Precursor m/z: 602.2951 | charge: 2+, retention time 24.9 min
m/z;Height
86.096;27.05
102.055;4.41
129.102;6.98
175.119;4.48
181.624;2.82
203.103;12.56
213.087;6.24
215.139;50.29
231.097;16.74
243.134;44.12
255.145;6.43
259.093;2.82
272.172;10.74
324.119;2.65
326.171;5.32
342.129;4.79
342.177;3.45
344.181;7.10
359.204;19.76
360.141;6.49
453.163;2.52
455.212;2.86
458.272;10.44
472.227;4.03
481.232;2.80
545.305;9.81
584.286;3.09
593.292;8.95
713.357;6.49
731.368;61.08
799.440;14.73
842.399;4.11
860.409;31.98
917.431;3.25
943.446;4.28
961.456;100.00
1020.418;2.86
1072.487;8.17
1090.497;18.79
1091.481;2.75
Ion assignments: y1 at 175.119; y2 at 272.172; y3 at 359.204; y4 at 458.272; y5 at 545.305; y7 at 731.368; y8 at 860.409; y9 at 961.456; y9++ at 481.232; y10 at 1090.497; b2 at 243.134; b3 at 344.181; y2-NH3 at 255.145; y3-NH3 at 342.177; y7-H2O at 713.357; y8-H2O at 842.399; y9-H2O at 943.446; y9-H2O++ at 472.227; y10-H2O at 1072.487; b3-H2O at 326.171; b4-H2O at 455.212; a2 at 215.139; parent-H2O++ at 593.292; ET-CO internal at 203.103; ET-H2O internal at 213.087; ET internal at 231.097; EE internal at 259.093; ETE-H2O internal at 342.129; ETE internal at 360.141; imm(L/I) at 86.096; imm(E) at 102.055
Matches:
* IETEEGSVSPR (secure)
Chemical formula: C49H82N14O21
Observed mass: 1202.576 Da
Residues whose order the peaks leave open: E5-G6

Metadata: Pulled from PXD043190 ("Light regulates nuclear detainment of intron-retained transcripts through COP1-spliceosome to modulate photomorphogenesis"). Taxon: Arabidopsis thaliana. Sample details: genotype: DCS3 overexpression (HA tag); treatment: immunoprecipitation bait DCS3 (HA tag). The peptides come from proteins digested with trypsin. Tandem mass spectra were obtained on Orbitrap Fusion by means of HCD fragmentation.